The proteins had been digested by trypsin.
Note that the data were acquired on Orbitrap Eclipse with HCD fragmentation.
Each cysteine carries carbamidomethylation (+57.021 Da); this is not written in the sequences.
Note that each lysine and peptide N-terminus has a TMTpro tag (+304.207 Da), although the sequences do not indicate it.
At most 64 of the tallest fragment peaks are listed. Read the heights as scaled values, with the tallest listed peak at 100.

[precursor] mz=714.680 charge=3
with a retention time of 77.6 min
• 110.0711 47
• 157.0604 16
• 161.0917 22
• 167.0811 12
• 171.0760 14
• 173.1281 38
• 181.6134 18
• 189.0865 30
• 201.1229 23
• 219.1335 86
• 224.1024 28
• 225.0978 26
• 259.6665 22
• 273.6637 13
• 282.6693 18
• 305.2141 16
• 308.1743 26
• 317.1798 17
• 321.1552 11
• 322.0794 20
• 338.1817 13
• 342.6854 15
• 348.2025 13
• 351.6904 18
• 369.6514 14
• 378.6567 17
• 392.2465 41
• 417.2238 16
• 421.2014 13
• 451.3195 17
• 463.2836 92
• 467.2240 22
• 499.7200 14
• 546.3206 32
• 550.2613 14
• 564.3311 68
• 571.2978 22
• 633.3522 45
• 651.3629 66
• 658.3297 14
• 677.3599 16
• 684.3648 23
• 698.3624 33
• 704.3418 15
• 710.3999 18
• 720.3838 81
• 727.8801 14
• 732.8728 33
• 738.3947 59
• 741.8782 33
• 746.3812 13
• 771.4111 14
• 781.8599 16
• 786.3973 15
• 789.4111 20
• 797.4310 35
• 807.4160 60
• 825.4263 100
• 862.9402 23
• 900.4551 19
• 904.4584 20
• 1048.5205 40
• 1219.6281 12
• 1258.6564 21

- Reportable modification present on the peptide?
  Yes. On the peptide: phosphorylation on S9.

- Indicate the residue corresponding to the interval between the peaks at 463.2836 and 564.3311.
  The residue mass of threonine (T) is 101.0477, which matches the gap of 101.0475.

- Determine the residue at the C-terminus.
  L/I, leucine or isoleucine.

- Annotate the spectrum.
  y2 +SL at 219.13, y7 at 786.40, b1 +S at 392.25, b2 +A at 463.28, b3 +T at 564.33, b4 +S at 651.36, b5 +S at 738.39, b6 +S at 825.43, y2-H2O at 201.12, y12-H3PO4 at 1219.63, b3-H2O at 546.32, b4-H2O at 633.35, b5-H2O at 720.38, b6-H2O at 807.42, b9-H3PO4 at 1048.52, b11-H3PO4 at 1258.66, b12-H3PO4²⁺ at 698.36, b13-H3PO4²⁺ at 741.88, b13-H2O²⁺ at 781.86, b15-H3PO4²⁺ at 862.94, a5 at 710.40, a6 at 797.43, int(TS-CO) at 161.09, int(TS-H2O) at 171.08, int(TS) at 189.09, int(HS) at 225.10, int(PGS(ph)) at 322.08, int(LHS) at 338.18, int(PLH) at 348.20, int(HSLE) at 467.22, int(PLHSLE) at 677.36, imm. H at 110.07, cleaved tag at 305.21

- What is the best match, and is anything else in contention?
  SATSSSPGS(ph)PLHSLETSL (90%); SATSSSPGS(ph)PIHSLETSL (10%)
These differ only by I and L, which have the same mass.

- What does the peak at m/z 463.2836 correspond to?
  m/z 463.2836 is b2: the first 2 residues (SA), charge 1+.

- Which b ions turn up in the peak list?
  b1, b2, b3, b4, b5 and b6.